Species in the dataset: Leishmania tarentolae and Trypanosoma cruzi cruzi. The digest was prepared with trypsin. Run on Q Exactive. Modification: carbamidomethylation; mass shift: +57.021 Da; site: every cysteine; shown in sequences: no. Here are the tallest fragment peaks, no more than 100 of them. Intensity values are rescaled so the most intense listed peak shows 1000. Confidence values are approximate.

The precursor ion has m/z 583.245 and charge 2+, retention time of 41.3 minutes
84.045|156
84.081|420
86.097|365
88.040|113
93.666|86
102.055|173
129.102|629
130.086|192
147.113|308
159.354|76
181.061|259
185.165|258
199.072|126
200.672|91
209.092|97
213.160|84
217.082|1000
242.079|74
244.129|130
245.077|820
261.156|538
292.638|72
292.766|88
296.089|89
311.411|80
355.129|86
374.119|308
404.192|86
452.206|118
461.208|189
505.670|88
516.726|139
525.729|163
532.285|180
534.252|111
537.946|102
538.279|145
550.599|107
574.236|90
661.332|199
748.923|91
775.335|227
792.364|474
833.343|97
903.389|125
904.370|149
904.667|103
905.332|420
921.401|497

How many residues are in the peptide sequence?
9 residues.

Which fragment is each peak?
  147.113 y1+
  261.156 y2+
  532.285 y4+
  661.332 y5+
  792.364 y6+
  921.401 y7+
  461.208 y7++
  525.729 y8++
  245.077 b2+
  374.119 b3+
  905.332 b7+
  129.102 y1-H2O+
  130.086 y1-NH3+
  244.129 y2-NH3+
  775.335 y6-NH3+
  903.389 y7-H2O+
  452.206 y7-H2O++
  516.726 y8-H2O++
  88.040 a1+
  217.082 a2+
  574.236 precursor-H2O++
  84.045 imm(E-H2O)
  84.081 imm(K-NH3)
  102.055 imm(E)

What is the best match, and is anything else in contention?
DEEMERDNK
Confidence: 0.99

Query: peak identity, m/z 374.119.
Assignment for m/z 374.119: b3+, i.e. the first 3 residues (DEE), charge 1+.

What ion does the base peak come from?
The peak at m/z 217.082 comes from a2+, that is, the first 2 residues (DE), charge 1+, minus CO.

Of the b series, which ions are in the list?
b2, b3 and b7.

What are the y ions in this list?
y1, y2, y4, y5, y6, y7 and y8.